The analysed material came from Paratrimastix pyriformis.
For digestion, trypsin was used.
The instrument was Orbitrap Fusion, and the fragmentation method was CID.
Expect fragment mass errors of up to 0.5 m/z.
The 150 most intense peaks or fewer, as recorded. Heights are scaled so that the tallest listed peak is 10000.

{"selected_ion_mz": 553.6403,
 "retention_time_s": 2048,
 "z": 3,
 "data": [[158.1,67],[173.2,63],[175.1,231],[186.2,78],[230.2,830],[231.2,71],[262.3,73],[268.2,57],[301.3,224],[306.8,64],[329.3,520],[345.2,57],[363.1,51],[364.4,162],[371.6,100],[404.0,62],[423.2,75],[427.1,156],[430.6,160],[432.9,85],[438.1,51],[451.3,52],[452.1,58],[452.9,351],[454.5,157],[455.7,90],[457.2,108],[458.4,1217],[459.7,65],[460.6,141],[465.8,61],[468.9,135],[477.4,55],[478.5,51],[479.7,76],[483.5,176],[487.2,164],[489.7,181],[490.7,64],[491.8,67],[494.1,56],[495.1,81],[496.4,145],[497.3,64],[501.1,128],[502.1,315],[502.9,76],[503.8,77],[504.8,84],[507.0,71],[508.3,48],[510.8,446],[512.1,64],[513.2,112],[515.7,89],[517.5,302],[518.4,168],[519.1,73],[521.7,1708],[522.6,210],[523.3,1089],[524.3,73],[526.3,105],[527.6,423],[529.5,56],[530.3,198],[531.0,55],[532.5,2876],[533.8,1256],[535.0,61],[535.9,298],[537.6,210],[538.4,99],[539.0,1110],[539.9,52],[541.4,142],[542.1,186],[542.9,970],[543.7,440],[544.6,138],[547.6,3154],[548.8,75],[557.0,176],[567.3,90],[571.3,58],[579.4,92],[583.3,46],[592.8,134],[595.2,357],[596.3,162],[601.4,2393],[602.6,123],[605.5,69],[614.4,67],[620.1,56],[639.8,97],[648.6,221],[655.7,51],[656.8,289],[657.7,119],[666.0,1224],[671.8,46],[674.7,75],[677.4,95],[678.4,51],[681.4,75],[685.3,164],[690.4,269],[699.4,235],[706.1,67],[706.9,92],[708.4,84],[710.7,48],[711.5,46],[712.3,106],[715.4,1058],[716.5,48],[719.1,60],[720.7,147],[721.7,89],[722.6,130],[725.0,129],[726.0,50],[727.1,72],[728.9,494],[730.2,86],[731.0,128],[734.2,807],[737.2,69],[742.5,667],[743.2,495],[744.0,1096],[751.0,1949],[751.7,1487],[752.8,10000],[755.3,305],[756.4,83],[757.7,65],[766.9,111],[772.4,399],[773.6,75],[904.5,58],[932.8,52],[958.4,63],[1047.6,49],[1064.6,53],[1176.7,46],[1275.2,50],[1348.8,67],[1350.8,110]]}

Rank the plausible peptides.
(+229.16)-VEHC(+57.02)K(+229.16)PSTSR
Assignment confidence: 99%
Alternative assignments: n/a

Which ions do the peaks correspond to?
175.1 → y1
301.3 → a1
329.3 → b1
452.9 → y6 2+
458.4 → b2
595.2 → b3
596.3 → b3 isotope
601.4 → y8 2+
666.0 → y9 2+
690.4 → b8-H2O 2+
699.4 → b8 2+
734.2 → b9-H2O 2+
743.2 → b9 2+
755.3 → b4
756.4 → b4 isotope